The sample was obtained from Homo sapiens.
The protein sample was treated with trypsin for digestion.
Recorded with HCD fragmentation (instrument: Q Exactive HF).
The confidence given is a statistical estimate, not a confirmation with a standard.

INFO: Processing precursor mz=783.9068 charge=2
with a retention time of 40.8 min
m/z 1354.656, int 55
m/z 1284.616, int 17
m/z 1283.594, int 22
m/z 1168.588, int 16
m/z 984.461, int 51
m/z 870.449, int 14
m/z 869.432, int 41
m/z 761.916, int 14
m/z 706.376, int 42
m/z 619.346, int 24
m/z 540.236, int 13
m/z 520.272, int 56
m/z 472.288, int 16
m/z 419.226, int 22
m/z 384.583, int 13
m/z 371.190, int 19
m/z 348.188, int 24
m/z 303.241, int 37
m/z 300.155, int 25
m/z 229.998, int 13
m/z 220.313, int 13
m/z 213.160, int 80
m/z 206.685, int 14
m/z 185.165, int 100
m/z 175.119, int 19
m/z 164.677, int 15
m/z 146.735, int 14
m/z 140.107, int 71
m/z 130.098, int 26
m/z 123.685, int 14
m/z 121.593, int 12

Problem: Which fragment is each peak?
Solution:
m/z 348.188: y3
m/z 419.226: y4
m/z 520.272: y5
m/z 619.346: y6
m/z 706.376: y7
m/z 869.432: y8
m/z 984.461: y9
m/z 1168.588: y10
m/z 1354.656: y12
m/z 213.160: b2
m/z 185.165: a2
m/z 300.155: internal DK(+56.03)

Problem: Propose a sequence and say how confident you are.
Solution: IVADK(+56.03)DYSVTANSK
Posterior probability: 90%

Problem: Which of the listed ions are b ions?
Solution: b2.

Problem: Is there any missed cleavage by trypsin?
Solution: Zero missed sites.